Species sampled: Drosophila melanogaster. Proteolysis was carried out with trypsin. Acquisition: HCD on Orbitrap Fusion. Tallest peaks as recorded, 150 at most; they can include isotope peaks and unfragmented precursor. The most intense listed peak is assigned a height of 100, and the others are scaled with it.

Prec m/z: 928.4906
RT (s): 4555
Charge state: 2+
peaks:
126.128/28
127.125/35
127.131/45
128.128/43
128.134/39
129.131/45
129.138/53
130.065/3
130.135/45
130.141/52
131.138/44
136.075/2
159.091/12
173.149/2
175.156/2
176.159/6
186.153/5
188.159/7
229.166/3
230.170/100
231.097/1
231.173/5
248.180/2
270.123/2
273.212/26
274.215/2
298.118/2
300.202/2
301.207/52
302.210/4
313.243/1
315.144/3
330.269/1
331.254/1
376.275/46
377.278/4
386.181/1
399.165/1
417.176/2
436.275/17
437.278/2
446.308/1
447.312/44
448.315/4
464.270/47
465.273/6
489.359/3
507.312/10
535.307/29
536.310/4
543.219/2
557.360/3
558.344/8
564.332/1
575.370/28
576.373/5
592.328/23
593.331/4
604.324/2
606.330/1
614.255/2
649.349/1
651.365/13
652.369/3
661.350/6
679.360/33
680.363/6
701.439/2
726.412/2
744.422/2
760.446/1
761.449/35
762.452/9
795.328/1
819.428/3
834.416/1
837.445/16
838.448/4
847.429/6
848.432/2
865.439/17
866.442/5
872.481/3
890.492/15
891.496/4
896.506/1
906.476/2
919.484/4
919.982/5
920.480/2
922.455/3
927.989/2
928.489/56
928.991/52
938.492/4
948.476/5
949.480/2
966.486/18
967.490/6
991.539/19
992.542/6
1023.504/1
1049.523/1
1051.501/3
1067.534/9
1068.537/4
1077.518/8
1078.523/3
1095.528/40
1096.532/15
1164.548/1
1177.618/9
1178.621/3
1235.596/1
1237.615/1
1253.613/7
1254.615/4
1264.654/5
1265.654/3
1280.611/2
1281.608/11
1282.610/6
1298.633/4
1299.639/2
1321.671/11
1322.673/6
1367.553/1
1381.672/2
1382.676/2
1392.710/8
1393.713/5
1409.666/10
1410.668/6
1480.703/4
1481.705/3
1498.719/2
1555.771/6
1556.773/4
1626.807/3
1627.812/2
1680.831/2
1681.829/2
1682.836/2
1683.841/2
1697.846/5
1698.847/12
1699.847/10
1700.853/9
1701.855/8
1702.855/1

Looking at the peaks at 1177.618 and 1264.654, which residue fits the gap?
Gap: 87.036 | Match: serine (S) | Residue mass: 87.032

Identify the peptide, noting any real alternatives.
#1 [+229.1629]-AYAGSWTEWQAK[+229.1629]	almost certain

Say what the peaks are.
  126.128 reporter
  127.125 reporter
  127.131 reporter
  128.128 reporter
  128.134 reporter
  129.131 reporter
  129.138 reporter
  130.135 reporter
  130.141 reporter
  131.138 reporter
  136.075 immonium Y
  159.091 immonium W
  230.170 cleaved tag
  231.097 int(TE)
  231.173 cleaved tag+i
  273.212 a1
  274.215 a1+i
  301.207 b1
  302.210 b1+i
  315.144 int(WQ)
  376.275 y1
  377.278 y1+i
  386.181 int(WQA)
  399.165 int(WTE-H2O)
  417.176 int(WTE)
  436.275 a2
  437.278 a2+i
  447.312 y2
  448.315 y2+i
  464.270 b2
  465.273 b2+i
  507.312 a3
  535.307 b3
  536.310 b3+i
  557.360 y3-H2O
  558.344 y3-NH3
  564.332 a4
  575.370 y3
  576.373 y3+i
  592.328 b4
  593.331 b4+i
  651.365 a5
  652.369 a5+i
  679.360 b5
  680.363 b5+i
  744.422 y4-NH3
  761.449 y4
  762.452 y4+i
  837.445 a6
  838.448 a6+i
  847.429 b6-H2O
  848.432 b6-H2O+i
  865.439 b6
  866.442 b6+i
  872.481 y5-H2O
  890.492 y5
  891.496 y5+i
  919.484 p-H2O^2
  919.982 p-NH3^2
  920.480 p-NH3^2+i
  928.489 p^2
  928.991 p^2+i
  938.492 a7
  948.476 b7-H2O
  949.480 b7-H2O+i
  966.486 b7
  967.490 b7+i
  991.539 y6
  992.542 y6+i
  1067.534 a8
  1068.537 a8+i
  1077.518 b8-H2O
  1078.523 b8-H2O+i
  1095.528 b8
  1096.532 b8+i
  1177.618 y7
  1178.621 y7+i
  1253.613 a9
  1254.615 a9+i
  1264.654 y8
  1265.654 y8+i
  1281.608 b9
  1282.610 b9+i
  1321.671 y9
  1322.673 y9+i
  1381.672 a10
  1382.676 a10+i
  1392.710 y10
  1393.713 y10+i
  1409.666 b10
  1410.668 b10+i
  1480.703 b11
  1481.705 b11+i
  1555.771 y11
  1556.773 y11+i

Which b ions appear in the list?
b1, b2, b3, b4, b5, b6, b7, b8, b9, b10 and b11.

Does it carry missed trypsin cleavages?
Zero missed sites.

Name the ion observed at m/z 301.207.
m/z 301.207 corresponds to b1, i.e. the first residue (A), charge 1+.

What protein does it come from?
Sulfurtransferase (Tst1, Q9VG33), residues 97 to 108.